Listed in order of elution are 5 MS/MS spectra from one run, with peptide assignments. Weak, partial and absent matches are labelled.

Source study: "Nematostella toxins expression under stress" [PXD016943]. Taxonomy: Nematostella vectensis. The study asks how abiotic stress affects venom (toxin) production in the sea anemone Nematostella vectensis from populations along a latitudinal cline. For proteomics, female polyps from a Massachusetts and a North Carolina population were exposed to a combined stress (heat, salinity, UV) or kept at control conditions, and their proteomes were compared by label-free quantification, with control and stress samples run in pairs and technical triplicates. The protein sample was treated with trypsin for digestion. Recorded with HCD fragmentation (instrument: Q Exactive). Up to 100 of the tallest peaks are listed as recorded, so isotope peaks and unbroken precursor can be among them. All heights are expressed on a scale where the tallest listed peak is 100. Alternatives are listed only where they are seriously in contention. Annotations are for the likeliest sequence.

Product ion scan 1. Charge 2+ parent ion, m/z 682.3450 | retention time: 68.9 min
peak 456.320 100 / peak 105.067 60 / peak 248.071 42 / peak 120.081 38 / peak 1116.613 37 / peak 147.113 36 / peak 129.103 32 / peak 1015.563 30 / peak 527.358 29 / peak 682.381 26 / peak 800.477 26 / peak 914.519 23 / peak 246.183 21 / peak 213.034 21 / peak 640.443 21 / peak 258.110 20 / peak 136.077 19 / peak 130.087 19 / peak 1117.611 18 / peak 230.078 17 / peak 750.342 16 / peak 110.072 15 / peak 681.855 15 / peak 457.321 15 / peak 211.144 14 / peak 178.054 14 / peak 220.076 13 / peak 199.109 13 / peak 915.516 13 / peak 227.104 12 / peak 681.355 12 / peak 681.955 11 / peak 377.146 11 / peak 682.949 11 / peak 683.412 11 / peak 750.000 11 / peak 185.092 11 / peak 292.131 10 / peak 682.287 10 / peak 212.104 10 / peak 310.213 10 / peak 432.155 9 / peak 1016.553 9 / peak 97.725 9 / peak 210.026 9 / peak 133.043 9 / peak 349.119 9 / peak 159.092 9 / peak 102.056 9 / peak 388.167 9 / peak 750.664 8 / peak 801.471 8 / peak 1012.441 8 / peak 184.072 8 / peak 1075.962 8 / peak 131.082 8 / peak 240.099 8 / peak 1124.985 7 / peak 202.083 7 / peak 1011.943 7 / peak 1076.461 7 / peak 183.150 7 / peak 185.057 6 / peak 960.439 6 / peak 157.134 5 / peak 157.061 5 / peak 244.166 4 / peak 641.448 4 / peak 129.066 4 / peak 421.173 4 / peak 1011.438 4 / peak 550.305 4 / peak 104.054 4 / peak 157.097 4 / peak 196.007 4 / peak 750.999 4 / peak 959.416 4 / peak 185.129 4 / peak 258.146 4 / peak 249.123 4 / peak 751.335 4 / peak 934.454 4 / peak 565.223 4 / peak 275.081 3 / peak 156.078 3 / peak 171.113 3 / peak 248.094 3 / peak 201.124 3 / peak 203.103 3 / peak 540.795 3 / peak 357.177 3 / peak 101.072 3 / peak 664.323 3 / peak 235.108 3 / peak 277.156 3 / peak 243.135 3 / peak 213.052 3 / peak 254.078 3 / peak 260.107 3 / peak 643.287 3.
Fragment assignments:
- y1, 147.11
- y2, 246.18
- y4, 456.32
- y5, 527.36
- y6, 640.44
- y7, 800.48
- y8, 914.52
- y9, 1015.56
- y10, 1116.61
- b2, 248.07
- b3, 349.12
- y1-H2O, 129.10
- y1-NH3, 130.09
- b4-H2O, 432.16
- a2, 220.08
- internal PLV, 310.21
- internal NC[Carbamidomethyl]L, 388.17
- C(cam) immonium, 133.04
- y4 M+1, 457.32
- y6 M+1, 641.45
- y8 M+1, 915.52
- y10 M+1, 1117.61
Shortlist:
* SC[Carbamidomethyl]TTNC[Carbamidomethyl]LAPLVK (secure, 99%)
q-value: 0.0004 | Protein: Glyceraldehyde-3-phosphate dehydrogenase (NEMVEDRAFT_v1g243086, A7S5Y2) | Protein positions: 149-160

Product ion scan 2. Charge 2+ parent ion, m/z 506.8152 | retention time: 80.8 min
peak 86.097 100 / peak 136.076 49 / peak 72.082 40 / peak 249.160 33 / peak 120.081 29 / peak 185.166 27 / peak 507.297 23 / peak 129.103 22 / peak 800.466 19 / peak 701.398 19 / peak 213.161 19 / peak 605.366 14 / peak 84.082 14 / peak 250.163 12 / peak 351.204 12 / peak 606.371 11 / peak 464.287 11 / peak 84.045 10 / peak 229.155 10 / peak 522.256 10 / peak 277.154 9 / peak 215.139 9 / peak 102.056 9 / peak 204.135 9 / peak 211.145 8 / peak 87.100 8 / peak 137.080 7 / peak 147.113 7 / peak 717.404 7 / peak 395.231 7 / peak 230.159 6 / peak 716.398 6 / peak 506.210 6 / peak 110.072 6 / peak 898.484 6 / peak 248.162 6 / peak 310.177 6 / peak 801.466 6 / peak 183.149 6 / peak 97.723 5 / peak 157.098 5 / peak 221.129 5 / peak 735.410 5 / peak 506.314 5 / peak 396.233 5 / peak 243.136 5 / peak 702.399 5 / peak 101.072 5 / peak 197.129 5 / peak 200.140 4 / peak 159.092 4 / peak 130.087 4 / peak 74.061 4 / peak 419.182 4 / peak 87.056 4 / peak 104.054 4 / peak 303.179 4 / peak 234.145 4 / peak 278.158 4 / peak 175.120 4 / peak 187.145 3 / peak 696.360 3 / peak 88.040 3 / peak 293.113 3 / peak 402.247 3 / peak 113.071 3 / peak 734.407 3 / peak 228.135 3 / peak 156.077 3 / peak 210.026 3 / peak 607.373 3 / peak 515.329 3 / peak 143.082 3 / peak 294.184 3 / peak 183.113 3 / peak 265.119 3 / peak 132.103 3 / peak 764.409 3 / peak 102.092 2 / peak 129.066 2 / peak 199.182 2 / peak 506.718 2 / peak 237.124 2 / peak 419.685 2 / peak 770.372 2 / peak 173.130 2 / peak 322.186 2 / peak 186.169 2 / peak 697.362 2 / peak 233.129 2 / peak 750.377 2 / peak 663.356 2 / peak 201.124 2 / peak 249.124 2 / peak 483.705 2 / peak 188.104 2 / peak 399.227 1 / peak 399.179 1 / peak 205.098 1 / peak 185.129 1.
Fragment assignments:
- y1, 175.12
- y3, 303.18
- y4, 402.25
- y5, 515.33
- y7, 701.40
- y7²⁺, 351.20
- y8, 800.47
- b2, 213.16
- a2, 185.17
- internal VGA, 228.14
- internal LVGE, 399.23
- V immonium, 72.08
- E-H2O immonium, 84.05
- L/I immonium, 86.10
- E immonium, 102.06
- L/I immonium M+1, 87.10
- a2 M+1, 186.17
- y7 M+1, 702.40
- y8 M+1, 801.47
Shortlist:
* VLVGELVGAR (uncertain, 60%)
* none of these (uncertain, 40%)

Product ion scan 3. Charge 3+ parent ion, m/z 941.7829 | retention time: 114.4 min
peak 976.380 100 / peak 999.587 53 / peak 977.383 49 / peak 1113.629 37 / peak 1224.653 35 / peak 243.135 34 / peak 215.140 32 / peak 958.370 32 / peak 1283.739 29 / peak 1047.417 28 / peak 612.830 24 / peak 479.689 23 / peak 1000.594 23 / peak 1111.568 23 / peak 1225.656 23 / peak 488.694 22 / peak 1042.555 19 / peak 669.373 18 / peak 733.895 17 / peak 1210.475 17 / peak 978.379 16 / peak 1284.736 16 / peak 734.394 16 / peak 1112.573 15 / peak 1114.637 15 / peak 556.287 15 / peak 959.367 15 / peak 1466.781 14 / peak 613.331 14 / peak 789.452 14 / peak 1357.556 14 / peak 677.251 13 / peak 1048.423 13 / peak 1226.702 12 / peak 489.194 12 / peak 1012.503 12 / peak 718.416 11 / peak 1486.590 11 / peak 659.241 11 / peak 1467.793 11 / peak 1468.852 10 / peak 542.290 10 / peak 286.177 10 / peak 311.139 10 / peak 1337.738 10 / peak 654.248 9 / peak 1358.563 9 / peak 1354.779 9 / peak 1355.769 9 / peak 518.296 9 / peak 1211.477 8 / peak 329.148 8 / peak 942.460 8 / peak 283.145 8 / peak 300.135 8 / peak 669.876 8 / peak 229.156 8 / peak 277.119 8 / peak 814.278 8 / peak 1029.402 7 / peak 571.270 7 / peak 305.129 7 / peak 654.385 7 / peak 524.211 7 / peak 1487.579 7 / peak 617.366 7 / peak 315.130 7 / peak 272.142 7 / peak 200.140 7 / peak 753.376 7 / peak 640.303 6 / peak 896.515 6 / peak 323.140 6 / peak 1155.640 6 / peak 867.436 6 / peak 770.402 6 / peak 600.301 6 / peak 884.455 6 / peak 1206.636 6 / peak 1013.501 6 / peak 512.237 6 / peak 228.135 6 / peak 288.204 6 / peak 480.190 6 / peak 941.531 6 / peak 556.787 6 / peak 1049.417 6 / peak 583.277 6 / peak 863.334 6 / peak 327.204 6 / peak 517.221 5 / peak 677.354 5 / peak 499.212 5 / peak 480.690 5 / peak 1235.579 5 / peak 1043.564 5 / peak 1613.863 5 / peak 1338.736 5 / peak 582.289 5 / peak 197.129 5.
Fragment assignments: none made
Shortlist: none found

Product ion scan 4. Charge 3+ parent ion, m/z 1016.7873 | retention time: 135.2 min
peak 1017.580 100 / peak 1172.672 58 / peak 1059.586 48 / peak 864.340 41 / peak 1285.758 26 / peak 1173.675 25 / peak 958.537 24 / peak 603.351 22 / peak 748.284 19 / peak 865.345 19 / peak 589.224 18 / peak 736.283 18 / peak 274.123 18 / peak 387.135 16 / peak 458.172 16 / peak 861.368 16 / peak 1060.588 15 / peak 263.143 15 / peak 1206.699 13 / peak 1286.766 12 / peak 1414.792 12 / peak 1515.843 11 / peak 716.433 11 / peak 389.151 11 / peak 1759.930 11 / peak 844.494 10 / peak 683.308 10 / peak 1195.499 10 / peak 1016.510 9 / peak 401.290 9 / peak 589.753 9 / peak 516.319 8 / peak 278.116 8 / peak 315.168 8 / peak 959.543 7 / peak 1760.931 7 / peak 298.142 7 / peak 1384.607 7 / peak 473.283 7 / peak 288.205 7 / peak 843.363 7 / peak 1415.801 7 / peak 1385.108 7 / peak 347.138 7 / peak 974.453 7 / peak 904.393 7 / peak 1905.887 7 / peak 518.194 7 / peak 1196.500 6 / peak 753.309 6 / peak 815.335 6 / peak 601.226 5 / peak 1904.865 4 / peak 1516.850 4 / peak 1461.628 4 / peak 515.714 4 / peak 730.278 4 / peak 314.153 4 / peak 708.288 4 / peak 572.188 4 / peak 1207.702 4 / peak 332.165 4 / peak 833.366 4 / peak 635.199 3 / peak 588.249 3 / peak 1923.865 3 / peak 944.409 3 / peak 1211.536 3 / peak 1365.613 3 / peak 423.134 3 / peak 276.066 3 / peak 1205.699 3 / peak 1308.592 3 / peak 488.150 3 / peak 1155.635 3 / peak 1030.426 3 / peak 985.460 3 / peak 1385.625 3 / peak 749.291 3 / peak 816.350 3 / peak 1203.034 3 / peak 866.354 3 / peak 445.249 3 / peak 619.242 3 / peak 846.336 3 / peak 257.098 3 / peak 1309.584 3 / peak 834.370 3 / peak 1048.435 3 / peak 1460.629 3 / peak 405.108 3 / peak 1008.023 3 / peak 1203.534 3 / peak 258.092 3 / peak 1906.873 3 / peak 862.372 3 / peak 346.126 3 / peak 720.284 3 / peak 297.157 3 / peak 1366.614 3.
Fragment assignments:
- y2, 263.14
- b2, 258.09
- b3, 387.14
- b4, 458.17
- b6, 736.28
- b7, 864.34
- b9, 1048.44
- b10, 1195.50
- b11, 1308.59
- b12, 1365.61
- b22²⁺, 1211.54
- y3-H2O, 332.17
- y15-H2O²⁺, 833.37
- b7-H2O, 846.34
- b9-H2O, 1030.43
- b22-NH3²⁺, 1203.03
- b25-H2O²⁺, 1384.61
- a6, 708.29
- internal NSI-H2O, 297.16
- internal PEA, 298.14
- internal NSI, 315.17
- internal PSFL, 445.25
- b7 M+1, 865.35
- b7 M+2, 866.35
- b10 M+1, 1196.50
- b22-NH3²⁺ M+1, 1203.53
- b12 M+1, 1366.61
- b25-H2O²⁺ M+1, 1385.11
Shortlist:
* C[Carbamidomethyl]PEAMFQPSFLGMESAGIHETTYNSIM (probable, 90%)
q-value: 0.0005

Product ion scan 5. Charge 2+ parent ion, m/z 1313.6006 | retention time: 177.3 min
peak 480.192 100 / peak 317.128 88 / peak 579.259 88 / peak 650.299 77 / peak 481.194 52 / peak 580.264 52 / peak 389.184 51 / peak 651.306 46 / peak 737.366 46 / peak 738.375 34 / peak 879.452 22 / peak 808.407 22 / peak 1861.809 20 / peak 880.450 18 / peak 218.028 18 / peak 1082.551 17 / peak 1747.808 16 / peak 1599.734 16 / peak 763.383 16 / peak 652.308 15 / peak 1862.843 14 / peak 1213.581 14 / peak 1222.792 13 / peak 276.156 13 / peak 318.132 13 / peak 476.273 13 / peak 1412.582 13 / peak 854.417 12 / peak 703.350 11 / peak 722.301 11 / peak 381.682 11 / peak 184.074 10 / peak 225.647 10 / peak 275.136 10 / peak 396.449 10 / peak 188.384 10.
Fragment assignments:
- y2, 276.16
- y4, 476.27
- y7, 737.37
- y8, 808.41
- y9, 879.45
- y7 M+1, 738.38
- y9 M+1, 880.45
Shortlist:
* LC[Carbamidomethyl]YVALDFEQEM[Oxidation]ETAASSSSLEK as its M+2 isotope (uncertain, 60%)
* none of these (uncertain, 40%)